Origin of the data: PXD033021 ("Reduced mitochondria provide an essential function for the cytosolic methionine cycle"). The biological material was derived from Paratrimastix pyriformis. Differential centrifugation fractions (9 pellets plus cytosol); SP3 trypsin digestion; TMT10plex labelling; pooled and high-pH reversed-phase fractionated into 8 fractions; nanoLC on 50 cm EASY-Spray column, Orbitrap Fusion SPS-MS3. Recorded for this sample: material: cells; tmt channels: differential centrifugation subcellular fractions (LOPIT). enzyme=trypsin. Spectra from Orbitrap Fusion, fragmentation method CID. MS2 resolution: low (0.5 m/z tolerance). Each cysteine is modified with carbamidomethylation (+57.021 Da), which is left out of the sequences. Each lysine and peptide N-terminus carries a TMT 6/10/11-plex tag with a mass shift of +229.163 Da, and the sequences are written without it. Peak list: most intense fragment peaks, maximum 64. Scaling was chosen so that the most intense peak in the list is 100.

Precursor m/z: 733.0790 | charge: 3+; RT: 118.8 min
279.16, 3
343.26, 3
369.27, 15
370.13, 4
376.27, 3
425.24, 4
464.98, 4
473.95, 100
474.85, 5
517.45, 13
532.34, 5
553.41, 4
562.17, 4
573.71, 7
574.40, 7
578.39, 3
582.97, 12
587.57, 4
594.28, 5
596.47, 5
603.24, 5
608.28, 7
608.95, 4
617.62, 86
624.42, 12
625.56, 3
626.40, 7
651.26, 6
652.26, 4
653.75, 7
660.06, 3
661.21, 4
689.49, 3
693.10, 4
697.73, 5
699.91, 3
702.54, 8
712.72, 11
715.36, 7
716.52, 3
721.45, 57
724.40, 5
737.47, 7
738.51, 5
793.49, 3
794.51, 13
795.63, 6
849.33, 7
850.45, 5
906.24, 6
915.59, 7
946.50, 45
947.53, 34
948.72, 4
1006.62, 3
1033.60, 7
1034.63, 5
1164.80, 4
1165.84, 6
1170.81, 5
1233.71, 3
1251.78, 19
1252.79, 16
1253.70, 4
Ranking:
* LPLALGPDGTSPPTGPQPPR (99%)
Modifications: only the fixed ones
Formula: C96[13C]4H162N25[15N]O29
Theoretical neutral mass: 2196.2106 Da
Matched intensity: 67%
Source protein: Neuroblastoma-amplified sequence (PAPYR_3688, A0ABQ8UM75)
Protein positions: 2830-2849
Species: Paratrimastix pyriformis
Order not fixed by the main ion series: P2-L3, P7-D8, G9-T10, P13-T14, P16-Q17, P18-R20
Annotation:
ion	m/z
b1	343.26
y3	369.27
y3 13C	370.13
y9^2+	473.95
y10^2+	517.45
b3	553.41
b10^2+	582.97
y5	594.28
b11-H2O^2+	617.62
b4	624.42
b4 13C	625.56
b11^2+	626.40
y6	651.26
y14^2+	702.54
b5	737.47
b6	794.51
b6 13C	795.63
y8	849.33
y8 13C	850.45
y9	946.50
y9 13C	947.53
b8	1006.62
y10	1033.60
y10 13C	1034.63
b10	1164.80
b11-H2O	1233.71
b11	1251.78
b11 13C	1252.79